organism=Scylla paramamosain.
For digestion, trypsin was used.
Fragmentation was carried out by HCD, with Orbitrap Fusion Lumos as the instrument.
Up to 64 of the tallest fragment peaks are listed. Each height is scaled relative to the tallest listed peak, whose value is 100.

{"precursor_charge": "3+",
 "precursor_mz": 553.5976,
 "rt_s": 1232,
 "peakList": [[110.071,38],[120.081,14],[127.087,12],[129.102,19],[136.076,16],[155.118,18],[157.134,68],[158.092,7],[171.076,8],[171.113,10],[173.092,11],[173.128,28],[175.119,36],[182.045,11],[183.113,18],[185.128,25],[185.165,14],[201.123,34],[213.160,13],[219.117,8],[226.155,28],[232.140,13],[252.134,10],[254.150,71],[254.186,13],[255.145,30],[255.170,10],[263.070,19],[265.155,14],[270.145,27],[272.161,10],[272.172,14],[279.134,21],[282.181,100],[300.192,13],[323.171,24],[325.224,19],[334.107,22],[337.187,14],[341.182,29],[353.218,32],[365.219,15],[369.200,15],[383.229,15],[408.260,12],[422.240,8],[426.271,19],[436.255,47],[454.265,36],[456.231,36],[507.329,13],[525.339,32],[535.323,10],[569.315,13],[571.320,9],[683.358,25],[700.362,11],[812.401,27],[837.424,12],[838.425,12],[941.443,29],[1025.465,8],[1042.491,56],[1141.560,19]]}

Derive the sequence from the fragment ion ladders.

The precursor's neutral mass is 1657.771 Da, given m/z 553.5976 and charge 3+.

Beginning at water plus a proton (19.018), read the y ions from the C-terminus:
y1 175.119: +156.101 = R
y2 232.140: +57.021 = G
y3 369.200: +137.060 = H
y4 456.231: +87.031 = S
y5 569.315: +113.084 = L/I
y6 683.358: +114.043 = N
y7 812.401: +129.043 = E
y8 941.443: +129.042 = E
y9 1042.491: +101.048 = T
y10 1141.560: +99.069 = V
Spacing between the final y ion and MH+: 517.22 = a gap of unknown composition

That gives [gap 517.22]VTEENLSHGR; these steps do not settle the rest. Mass does not tell L from I, so L stands for either.

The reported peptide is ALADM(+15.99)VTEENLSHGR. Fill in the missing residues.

ALADM(+15.99) weighs 517.221, for the gap of 517.22.
Whole peptide: calculated 1657.773 Da, measured 1657.771.

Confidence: 0.99
Interpreted peaks: 110.071 -> imm H; 157.134 -> a2; 158.092 -> y1-NH3; 175.119 -> y1; 185.128 -> b2; 232.140 -> y2; 334.107 -> ADM(+15.99) internal; 369.200 -> y3; 456.231 -> y4; 569.315 -> y5; 683.358 -> y6; 812.401 -> y7; 941.443 -> y8; 1025.465 -> y9-NH3; 1042.491 -> y9; 1141.560 -> y10